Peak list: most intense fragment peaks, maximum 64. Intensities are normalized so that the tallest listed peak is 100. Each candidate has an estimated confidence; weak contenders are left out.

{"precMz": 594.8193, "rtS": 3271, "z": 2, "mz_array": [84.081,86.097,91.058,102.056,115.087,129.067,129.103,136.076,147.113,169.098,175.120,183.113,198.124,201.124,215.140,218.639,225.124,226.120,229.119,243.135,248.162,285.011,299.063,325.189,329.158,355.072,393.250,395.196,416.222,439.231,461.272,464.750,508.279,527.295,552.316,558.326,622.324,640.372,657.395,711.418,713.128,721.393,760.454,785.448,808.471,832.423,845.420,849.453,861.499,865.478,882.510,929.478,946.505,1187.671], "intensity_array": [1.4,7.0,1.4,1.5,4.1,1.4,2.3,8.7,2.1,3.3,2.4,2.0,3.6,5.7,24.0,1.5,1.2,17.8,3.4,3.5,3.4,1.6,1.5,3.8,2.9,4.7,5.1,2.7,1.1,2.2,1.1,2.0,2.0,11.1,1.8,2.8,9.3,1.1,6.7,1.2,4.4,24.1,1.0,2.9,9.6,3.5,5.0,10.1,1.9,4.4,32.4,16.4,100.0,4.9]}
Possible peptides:
#1 EIPQVNIM[+15.9949]TK [0.99]
Modifications: oxidation on M8
Share of listed intensity explained: 75%
Cleavages seen: 8 of 9
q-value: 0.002
Organism: Homo sapiens
Explained peaks: y1 +K 147.113, y2 +T 248.162, y3 +M[+15.9949] 395.196, y4 +I 508.279, y5 +N 622.324, y6 +V 721.393, y7 +Q 849.453, y8 +P 946.505, b2 +EI 243.135, y1-H2O 129.103, y5-CH4SO 558.326, y6-CH4SO 657.395, y7-CH4SO 785.448, y7-NH3 832.423, y7-H2O(2+) 416.222, y8-CH4SO 882.510, y8-NH3 929.478, y8-H2O(2+) 464.750, b2-H2O 225.124, a1 102.056, a2 215.140, PQ-CO internal 198.124, PQ internal 226.120, PQV internal 325.189, PQVN internal 439.231, PQVNI internal 552.316, Imm-K-NH3 84.081, Imm-L/I 86.097

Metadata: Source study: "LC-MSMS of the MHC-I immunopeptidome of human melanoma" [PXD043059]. The sample under study is from Homo sapiens. The peptides went into the measurement without being digested by a protease. Instrument of acquisition: orbitrap.